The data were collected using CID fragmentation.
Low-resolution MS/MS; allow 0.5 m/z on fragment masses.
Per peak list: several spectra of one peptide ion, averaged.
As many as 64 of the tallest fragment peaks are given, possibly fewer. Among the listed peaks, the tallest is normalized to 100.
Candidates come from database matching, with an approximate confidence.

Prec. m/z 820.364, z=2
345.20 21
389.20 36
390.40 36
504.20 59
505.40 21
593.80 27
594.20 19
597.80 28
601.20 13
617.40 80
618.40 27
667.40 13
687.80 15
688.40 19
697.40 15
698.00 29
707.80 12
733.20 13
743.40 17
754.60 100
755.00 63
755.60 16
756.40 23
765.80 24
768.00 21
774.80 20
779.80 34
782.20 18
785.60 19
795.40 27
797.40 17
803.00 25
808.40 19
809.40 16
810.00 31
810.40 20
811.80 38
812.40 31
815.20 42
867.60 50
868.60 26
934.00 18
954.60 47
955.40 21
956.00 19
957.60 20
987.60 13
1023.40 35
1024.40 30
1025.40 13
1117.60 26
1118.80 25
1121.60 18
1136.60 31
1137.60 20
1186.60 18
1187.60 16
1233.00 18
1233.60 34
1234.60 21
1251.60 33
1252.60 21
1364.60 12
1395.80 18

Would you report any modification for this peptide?
Yes, record carbamidomethylation on C2 and carbamidomethylation on C3.

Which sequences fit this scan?
SC(+57.02)C(+57.02)DYSLHIDITR
Est. probability: 0.99

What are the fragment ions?
389.20 is y3, 504.20 is y4, 505.40 is y4 isotope, 617.40 is y5, 618.40 is y5 isotope, 754.60 is y6, 811.80 is parent-18^2, 867.60 is y7, 868.60 is y7 isotope, 954.60 is y8, 955.40 is y8 isotope, 1023.40 is b8, 1117.60 is y9, 1136.60 is b9, 1137.60 is b9 isotope, 1233.60 is b10-18, 1234.60 is b10-18 isotope, 1251.60 is b10, 1252.60 is b10 isotope, 1364.60 is b11

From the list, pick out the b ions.
b8, b9, b10 and b11.

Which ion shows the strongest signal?
m/z 754.60: y6, the last 6 residues (HIDITR), charge 1+.

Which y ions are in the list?
y3, y4, y5, y6, y7, y8 and y9.

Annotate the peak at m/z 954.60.
Ion: y8. m/z: 954.60. Corresponds to the last 8 residues (SLHIDITR), charge 1+.